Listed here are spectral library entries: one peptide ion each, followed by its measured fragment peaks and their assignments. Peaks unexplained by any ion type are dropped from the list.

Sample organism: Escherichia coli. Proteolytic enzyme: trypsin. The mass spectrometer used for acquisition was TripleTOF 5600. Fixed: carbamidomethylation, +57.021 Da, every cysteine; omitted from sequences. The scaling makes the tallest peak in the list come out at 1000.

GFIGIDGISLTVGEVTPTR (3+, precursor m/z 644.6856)
pico 205.101 intens. 188 "b2"
pico 286.141 intens. 125 "GID internal"
pico 373.214 intens. 189 "y3"
pico 474.268 intens. 375 "y4"
pico 488.294 intens. 251 "b5"
pico 573.335 intens. 642 "y5"
pico 702.387 intens. 250 "y6"
pico 759.411 intens. 1000 "y7"
pico 858.464 intens. 251 "y8"
pico 959.545 intens. 312 "y9"
pico 1159.648 intens. 188 "y11"
Reliability: 0.99